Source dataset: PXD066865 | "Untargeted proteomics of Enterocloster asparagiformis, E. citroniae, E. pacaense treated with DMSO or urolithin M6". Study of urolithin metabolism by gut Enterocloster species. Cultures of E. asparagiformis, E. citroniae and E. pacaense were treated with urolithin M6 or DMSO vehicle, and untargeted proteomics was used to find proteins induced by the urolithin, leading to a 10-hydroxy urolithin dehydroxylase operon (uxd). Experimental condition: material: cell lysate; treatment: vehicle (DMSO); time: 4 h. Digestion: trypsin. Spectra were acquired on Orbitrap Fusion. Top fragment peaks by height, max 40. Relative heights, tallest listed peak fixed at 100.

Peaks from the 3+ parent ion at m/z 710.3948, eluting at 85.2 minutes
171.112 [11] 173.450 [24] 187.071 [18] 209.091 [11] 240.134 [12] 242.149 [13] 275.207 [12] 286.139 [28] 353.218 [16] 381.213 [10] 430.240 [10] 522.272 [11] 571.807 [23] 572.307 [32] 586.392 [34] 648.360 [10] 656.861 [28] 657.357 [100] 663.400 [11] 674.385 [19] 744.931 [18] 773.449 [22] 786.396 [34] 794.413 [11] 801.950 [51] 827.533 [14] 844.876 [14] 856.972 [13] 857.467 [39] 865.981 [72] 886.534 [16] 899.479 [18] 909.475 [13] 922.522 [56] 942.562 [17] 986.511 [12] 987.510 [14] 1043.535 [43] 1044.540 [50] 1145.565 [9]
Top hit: EGVIQNYNRIDGAIPTIKK
Confidence in the match: confident, 99%
Competing matches: none
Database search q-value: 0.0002
Neutral mass: 2128.163 Da
Ions assigned:
865.981,y15++
922.522,y16++
801.950,y14++
857.467,y15-NH3++
586.392,y5
286.139,b3
187.071,b2
744.931,y13++
942.562,y9
827.533,y8
242.149,int IQ
856.972,y15-H2O++
275.207,y2
663.400,y12++
381.213,b4-H2O